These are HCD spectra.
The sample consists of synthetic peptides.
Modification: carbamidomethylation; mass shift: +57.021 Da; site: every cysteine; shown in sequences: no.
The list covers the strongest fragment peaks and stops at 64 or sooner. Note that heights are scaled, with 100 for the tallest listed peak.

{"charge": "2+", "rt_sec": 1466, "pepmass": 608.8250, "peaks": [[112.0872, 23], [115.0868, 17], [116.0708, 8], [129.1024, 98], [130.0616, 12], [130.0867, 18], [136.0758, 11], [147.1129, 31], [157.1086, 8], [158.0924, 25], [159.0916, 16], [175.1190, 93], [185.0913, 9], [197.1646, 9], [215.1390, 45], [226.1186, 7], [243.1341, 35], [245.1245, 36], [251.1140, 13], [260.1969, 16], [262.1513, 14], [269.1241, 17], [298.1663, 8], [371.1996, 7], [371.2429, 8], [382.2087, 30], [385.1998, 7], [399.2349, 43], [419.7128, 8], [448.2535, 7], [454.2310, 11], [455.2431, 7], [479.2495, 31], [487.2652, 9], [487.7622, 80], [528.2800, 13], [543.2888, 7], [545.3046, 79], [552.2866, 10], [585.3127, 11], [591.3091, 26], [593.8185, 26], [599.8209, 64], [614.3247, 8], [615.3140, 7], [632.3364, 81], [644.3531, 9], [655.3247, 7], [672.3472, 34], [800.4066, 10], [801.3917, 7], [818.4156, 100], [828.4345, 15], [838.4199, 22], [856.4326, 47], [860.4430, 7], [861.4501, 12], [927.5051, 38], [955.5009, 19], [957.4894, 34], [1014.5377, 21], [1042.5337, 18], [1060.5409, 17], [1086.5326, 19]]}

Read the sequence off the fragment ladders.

Since the precursor at m/z 608.8250 has charge 2+, its neutral mass is 1215.635 Da.

Reading from the C-terminal end, the y series starts at water plus a proton (19.018):
y1 175.1190: +156.1012 = R
y2 262.1513: +87.0323 = S
y4 448.2535: +186.1022 = a mass that would fit S + V
y5 545.3046: +97.0511 = P
y6 632.3364: +87.0318 = S
y7 818.4156: +186.0792 = W
The last y ion falls 398.23 short of MH+, which corresponds to a stretch of undetermined residues

b series (read from the N-terminus; start 1.007, a proton):
b2 243.1341: +242.1268 = a mass that would fit E + L/I, or K + N
b3 399.2349: +156.1008 = R
b4 585.3127: +186.0778 = W
b5 672.3472: +87.0345 = S
b7 856.4326: +184.0854 = a mass that would fit P + S
b8 955.5009: +99.0683 = V
b9 1042.5337: +87.0328 = S
Whole peptide (MH+, less water) minus the last b ion: 156.10 = R

The complement of y 448.2535 lies 87.04 from b 856.4326: S

What the steps support is (242.1268 Da)RWSPSVSR; they leave the rest open.

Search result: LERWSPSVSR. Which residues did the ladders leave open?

242.1268: LE, 242.127 by calculation
Peptide mass: 1215.636 Da (calculated).

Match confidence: confident, 99%
Assignments:
y1+ 175.1190
y2+ 262.1513
y4+ 448.2535
y5+ 545.3046
y6+ 632.3364
y7+ 818.4156
y8++ 487.7622
y9++ 552.2866
b2+ 243.1341
b3+ 399.2349
b4+ 585.3127
b5+ 672.3472
b6++ 385.1998
b7+ 856.4326
b8+ 955.5009
b9+ 1042.5337
y1-H2O+ 157.1086
y1-NH3+ 158.0924
y2-NH3+ 245.1245
y5-NH3+ 528.2800
y6-H2O+ 614.3247
y6-NH3+ 615.3140
y7-H2O+ 800.4066
y7-NH3+ 801.3917
y8-NH3+ 957.4894
y8-NH3++ 479.2495
y9-NH3+ 1086.5326
b3-NH3+ 382.2087
b5-NH3+ 655.3247
b7-H2O+ 838.4199
b7-H2O++ 419.7128
a2+ 215.1390
a3+ 371.2429
a5+ 644.3531
a7+ 828.4345
a8+ 927.5051
a9+ 1014.5377
p-H2O++ 599.8209
int SP 185.0913
imm. R-NH3 112.0872
imm. W 159.0916